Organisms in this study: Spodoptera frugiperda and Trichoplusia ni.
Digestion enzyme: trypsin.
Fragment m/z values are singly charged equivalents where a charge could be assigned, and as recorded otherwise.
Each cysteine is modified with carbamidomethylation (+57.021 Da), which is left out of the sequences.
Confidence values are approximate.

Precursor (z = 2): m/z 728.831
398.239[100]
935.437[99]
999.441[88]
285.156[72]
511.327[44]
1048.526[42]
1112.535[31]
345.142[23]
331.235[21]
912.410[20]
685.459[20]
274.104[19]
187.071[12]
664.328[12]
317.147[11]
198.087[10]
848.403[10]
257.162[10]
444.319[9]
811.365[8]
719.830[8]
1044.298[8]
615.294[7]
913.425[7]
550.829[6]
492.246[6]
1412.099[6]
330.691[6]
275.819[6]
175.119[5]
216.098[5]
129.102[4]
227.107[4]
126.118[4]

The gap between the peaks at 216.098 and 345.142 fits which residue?
The gap equals 129.044 and corresponds to glutamate (E), which has a residue mass of 129.043.

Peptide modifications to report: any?
Modified: yes (oxidation on M8).

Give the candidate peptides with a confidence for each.
ASGEISTM(ox)ATWMR
Assignment confidence: secure

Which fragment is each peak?
175.119 [y1], 492.246 [y3], 664.328 [y5], 811.365 [y6], 912.410 [y7], 999.441 [y8], 1112.535 [y9], 216.098 [b3], 345.142 [b4], 1048.526 [y9-CH4SO], 198.087 [b3-H2O], 317.147 [a4], 719.830 [prec-H2O 2+], 274.104 [int(SGE)]

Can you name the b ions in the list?
b3 and b4.

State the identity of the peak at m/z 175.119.
m/z: 175.119 | Ion: y1 | Description: the last residue (R), charge 1+

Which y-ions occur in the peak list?
y1, y3, y5, y6, y7, y8 and y9.

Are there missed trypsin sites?
None.